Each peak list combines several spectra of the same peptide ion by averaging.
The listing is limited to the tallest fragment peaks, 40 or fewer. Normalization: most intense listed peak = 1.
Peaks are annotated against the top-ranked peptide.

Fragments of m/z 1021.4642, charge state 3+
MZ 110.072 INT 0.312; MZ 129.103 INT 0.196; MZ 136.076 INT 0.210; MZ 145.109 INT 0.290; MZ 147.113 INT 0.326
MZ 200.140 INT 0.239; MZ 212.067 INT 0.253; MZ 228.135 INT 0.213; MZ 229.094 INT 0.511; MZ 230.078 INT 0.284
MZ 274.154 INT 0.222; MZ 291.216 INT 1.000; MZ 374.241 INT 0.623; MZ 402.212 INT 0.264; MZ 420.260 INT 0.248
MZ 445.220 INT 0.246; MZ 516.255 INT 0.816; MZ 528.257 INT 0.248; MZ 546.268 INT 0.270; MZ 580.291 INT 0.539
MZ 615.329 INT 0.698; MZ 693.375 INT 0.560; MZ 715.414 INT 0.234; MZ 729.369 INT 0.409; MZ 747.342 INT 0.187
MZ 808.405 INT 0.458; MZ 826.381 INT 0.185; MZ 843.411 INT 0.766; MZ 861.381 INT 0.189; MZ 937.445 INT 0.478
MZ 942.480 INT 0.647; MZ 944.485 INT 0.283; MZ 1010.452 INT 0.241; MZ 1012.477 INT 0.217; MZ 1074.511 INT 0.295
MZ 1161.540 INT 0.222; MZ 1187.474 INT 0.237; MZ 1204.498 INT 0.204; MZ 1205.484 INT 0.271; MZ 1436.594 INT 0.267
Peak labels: y1 at 291.216, y2 at 420.260, y3 at 580.291, y4 at 693.375, y5 at 808.405, y6 at 937.445, y7 at 1074.511, y8 at 1161.540, y10 at 1436.594, b1 at 274.154, b2 at 402.212, b3 at 516.255, b4 at 615.329, b5 at 729.369, b6 at 843.411, b7 at 942.480, b6-NH3 at 826.381, int QV-CO at 200.140, int QV at 228.135, int NN at 229.094, immonium H at 110.072, tag ion at 145.109
Candidates:
1) (itraq4)-EQNVNNVTQNNQVDC(cam)SHEDIC(cam)EK(itraq4) (high, 99%)
Chemical formula: C116[13C]6H196N38[15N]2O48S2; Calculated mass: 3061.3709 Da

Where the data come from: The sample under study is from Plasmodium falciparum. Fragment ions were generated by HCD.